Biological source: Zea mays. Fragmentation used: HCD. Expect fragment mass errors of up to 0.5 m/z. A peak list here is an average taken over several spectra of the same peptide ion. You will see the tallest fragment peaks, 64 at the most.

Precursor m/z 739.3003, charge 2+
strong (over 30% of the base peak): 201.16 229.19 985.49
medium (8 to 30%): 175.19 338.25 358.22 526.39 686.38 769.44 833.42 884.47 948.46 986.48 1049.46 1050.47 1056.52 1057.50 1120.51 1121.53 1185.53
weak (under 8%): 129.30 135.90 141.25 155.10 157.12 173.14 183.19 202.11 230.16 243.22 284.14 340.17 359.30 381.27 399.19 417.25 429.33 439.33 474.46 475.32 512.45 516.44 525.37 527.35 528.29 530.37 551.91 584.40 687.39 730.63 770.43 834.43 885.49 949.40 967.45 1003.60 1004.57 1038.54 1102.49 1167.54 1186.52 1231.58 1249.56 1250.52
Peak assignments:
175.19,y_1
338.25,y_2
439.33,y_3
526.39,y_4
686.38,y_5
833.42,y_6
417.25,y_6 2+
948.46,y_7
1049.46,y_8
525.37,y_8 2+
1120.51,y_9
1249.56,y_10
229.19,b_2
358.22,b_3
429.33,b_4
530.37,b_5
157.12,y_1-H2O
1102.49,y_9-H2O
1231.58,y_10-H2O
340.17,b_3-H2O
512.45,b_5-H2O
201.16,a_2
359.30,b_3 M+1
527.35,y_4 M+1
687.39,y_5 M+1
834.43,y_6 M+1
949.40,y_7 M+1
1050.47,y_8 M+1
1121.53,y_9 M+1
1250.52,y_10 M+1
Proposed peptide: DLEATDM[+15.9949]C[+57.0215]STYR (99%)
Modifications: oxidation on M7 and carbamidomethylation on C8
Molecular formula: C58H92N16O25S2
Calculated mass: 1476.5861 Da
Cleavages seen: 10 of 11
Residues whose order the peaks leave open: D1-L2